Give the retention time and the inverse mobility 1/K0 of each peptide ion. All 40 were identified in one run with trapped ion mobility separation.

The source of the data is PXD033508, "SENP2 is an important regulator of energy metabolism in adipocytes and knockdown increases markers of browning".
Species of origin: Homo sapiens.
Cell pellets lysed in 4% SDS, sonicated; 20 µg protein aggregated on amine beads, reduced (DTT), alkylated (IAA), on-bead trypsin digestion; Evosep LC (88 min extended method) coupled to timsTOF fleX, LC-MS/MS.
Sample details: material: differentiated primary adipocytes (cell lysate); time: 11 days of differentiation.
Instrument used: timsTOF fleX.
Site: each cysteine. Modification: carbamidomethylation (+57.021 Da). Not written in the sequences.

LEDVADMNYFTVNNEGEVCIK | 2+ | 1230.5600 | 59.3 min | 1.227
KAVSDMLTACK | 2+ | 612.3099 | 12.2 min | 0.891
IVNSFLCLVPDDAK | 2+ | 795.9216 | 59.4 min | 1.015
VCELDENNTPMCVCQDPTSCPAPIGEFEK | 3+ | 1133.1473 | 44.5 min | 1.046
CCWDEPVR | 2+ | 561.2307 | 17.8 min | 0.868
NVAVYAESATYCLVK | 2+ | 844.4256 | 44.4 min | 1.087
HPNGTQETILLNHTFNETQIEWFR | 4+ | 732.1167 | 58.2 min | 0.951
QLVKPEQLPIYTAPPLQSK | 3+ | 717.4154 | 40.8 min | 0.875
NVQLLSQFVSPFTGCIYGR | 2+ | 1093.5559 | 78.5 min | 1.196
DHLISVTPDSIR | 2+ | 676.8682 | 26.7 min | 0.949
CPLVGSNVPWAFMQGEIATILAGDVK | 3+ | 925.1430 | 80.9 min | 1.108
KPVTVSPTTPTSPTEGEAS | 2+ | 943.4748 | 10.6 min | 1.068
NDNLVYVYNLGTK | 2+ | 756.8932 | 42.0 min | 0.999
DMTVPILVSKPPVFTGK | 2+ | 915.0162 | 52.6 min | 1.156
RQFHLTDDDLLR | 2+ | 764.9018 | 29.1 min | 1.000
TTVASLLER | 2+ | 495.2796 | 34.5 min | 0.809
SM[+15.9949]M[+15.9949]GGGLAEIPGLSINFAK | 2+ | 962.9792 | 60.7 min | 1.117
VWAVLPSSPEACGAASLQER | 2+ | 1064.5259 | 46.2 min | 1.163
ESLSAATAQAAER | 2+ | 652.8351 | 13.3 min | 0.912
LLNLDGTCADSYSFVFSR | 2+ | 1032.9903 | 64.5 min | 1.162
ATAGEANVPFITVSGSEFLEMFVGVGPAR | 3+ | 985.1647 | 80.8 min | 1.132
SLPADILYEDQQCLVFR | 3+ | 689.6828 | 65.6 min | 0.895
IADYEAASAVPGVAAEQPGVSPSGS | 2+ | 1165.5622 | 36.6 min | 1.211
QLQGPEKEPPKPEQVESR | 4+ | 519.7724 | 6.6 min | 0.802
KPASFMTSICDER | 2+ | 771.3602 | 25.2 min | 0.991
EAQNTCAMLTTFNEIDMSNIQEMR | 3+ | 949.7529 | 68.6 min | 1.015
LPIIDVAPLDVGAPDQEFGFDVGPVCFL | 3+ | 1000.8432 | 81.4 min | 0.980
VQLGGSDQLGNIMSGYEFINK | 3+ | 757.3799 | 65.4 min | 0.965
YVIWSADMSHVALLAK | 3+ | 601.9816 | 57.3 min | 0.885
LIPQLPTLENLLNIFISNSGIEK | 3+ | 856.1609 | 81.7 min | 1.029
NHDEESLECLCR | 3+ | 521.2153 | 15.7 min | 0.796
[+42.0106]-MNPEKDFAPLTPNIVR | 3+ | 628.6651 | 55.2 min | 0.894
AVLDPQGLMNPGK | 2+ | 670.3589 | 36.7 min | 0.942
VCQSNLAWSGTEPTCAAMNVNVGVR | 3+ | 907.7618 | 44.2 min | 0.974
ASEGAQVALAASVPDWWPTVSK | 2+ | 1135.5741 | 69.5 min | 1.203
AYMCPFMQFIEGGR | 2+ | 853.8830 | 77.6 min | 1.030
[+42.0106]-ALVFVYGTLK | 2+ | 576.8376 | 80.6 min | 0.888
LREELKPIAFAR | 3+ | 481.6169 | 24.0 min | 0.823
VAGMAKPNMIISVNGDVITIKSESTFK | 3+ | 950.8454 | 50.0 min | 1.207
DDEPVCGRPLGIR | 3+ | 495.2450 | 17.8 min | 0.768